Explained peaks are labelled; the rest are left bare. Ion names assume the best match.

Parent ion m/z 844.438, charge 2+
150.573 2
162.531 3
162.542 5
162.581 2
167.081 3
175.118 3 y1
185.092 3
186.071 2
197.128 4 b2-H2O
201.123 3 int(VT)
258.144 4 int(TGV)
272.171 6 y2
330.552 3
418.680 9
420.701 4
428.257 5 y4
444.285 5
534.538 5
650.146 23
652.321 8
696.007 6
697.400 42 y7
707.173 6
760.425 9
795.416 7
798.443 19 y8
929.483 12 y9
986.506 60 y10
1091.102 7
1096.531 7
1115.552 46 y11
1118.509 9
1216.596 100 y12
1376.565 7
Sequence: LTTGVTEGMTPTAGVPR
Match confidence: very high, 99%
Competing matches: n/a
Calculated monoisotopic mass: 1686.8611 Da | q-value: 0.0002 | Source protein: ATP-citrate synthase (aclyb, A0A6P6L2G5) | Location: 461-477

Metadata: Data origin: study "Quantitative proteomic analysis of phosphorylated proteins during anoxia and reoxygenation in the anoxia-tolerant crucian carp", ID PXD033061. Species sampled: Carassius carassius. The sample: material: brain; extract: phosphopeptides (TiO2 enrichment). Cleavage enzyme: trypsin. Tandem mass spectra were obtained on Q Exactive.